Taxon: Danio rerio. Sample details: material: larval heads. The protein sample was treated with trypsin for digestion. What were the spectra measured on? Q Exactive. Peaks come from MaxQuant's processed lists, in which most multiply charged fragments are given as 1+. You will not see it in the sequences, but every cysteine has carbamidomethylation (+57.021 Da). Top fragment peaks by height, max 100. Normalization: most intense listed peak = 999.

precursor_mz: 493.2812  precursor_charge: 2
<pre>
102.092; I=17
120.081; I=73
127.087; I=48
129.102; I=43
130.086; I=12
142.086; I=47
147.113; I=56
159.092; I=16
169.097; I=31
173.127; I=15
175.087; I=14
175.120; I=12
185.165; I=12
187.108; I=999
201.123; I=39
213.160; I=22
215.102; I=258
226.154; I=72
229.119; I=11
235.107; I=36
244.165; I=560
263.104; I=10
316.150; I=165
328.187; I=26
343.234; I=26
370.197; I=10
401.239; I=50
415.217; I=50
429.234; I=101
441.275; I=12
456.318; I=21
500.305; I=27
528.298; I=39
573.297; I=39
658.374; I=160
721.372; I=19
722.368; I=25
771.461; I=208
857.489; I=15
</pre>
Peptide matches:
1. DVLSDLVPK (confidence 0.99)
Formula: C44H76N10O15
Mass error: -1.3 ppm
Explained intensity: 84%
Backbone bonds with an ion: 7 of 8
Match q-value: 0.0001
From protein: Citrate synthase, mitochondrial (cs, Q7ZVY5)
Residues: 37-45
Neutral mass: 984.548 Da
Labelled peaks: y1-H2O 129.102 | y1-NH3 130.086 | y1 147.113 | int. LS-CO 173.127 | int. VL-CO 185.165 | a2 187.108 | int. LS 201.123 | int. VL 213.160 | b2 215.102 | y2-H2O 226.154 | int. DL 229.119 | y2 244.165 | int. LSD 316.150 | b3 328.187 | y3 343.234 | b4 415.217 | int. LSDL 429.234 | y4 456.318 | y6 658.374 | y7 771.461